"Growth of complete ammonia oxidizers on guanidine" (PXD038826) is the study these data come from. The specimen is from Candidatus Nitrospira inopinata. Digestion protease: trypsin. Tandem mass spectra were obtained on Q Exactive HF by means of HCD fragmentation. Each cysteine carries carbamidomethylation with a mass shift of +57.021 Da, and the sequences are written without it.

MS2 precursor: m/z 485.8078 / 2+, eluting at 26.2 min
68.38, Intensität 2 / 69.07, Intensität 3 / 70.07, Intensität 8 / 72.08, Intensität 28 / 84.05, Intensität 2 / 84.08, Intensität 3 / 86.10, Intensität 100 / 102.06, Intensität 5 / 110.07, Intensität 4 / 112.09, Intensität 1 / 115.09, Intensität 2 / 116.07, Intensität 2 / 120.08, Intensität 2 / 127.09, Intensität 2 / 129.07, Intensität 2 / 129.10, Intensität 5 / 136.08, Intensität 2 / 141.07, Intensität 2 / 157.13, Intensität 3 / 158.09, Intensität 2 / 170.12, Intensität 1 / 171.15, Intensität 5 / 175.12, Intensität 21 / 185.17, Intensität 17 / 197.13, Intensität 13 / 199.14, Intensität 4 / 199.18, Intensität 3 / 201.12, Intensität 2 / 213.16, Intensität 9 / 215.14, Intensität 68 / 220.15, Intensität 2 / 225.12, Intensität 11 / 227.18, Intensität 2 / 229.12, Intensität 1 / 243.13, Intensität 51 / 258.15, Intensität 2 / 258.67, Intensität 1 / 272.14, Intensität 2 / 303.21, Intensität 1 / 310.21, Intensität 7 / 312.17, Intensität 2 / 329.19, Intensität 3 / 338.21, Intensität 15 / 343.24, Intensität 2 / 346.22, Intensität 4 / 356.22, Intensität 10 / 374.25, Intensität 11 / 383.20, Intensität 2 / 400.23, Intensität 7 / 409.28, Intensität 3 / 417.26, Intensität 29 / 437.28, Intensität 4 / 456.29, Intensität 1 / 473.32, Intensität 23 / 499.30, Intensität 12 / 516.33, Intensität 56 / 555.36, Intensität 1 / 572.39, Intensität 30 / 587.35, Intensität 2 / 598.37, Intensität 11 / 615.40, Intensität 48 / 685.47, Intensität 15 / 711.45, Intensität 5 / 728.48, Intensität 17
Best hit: ELIVVAK[+43.0058]R - very likely
PTMs: carbamylation on K7
Molecular formula: C43H79N13O12
Matched intensity: 77%
Bond coverage: 6 of 7
Protein's organism: Candidatus Nitrospira
Residues whose order the peaks leave open: E1-L2
What each peak is: {"imm(V)": 72.08, "imm(E-H2O)": 84.05, "imm(L/I)": 86.10, "a1": 102.06, "imm(R-NH3)": 112.09, "y1-NH3": 158.09, "VV-CO internal": 171.15, "y1": 175.12, "IV-CO internal": 185.17, "VV internal": 199.14, "LI-CO internal": 199.18, "IV internal": 213.16, "a2": 215.14, "b2-H2O": 225.12, "LI internal": 227.18, "b2": 243.13, "y4²⁺": 258.67, "y2-NH3": 329.19, "b3-H2O": 338.21, "y2": 346.22, "b3": 356.22, "y3-NH3": 400.23, "y3": 417.26, "b4-H2O": 437.28, "y4-NH3": 499.30, "y4": 516.33, "y5-NH3": 598.37, "y5": 615.40, "y6-NH3": 711.45, "y6": 728.48}